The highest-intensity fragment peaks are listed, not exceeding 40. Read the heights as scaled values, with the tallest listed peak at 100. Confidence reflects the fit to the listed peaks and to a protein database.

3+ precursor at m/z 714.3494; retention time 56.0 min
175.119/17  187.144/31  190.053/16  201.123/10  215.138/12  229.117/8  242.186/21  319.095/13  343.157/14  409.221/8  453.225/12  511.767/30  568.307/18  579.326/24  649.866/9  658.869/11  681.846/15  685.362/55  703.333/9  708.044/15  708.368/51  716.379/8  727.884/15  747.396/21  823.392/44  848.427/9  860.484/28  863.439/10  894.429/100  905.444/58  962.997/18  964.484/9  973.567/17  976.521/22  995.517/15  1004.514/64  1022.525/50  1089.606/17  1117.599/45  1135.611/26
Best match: VENTRWDYLTQVEKECK (prob. 90%)
Modifications: none
Monoisotopic mass: 2140.0259 Da
Mass error: +0.2 ppm
Share of listed intensity explained: 5%
Bonds covered: 4 of 16
Protein match: Calcyclin-binding protein (CACYBP, Q9HB71)
Protein positions: 158-174
Species: Homo sapiens
Order not fixed by the main ion series: V1-E2, T4-L9, Q11-K17
Annotation:
a2	201.123
b2	229.117
b3	343.157
y7	863.439
y8	964.484

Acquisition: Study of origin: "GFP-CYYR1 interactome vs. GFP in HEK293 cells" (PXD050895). Sample: Homo sapiens. Enzymatic digestion was performed using trypsin. Acquisition: HCD on Q Exactive HF-X.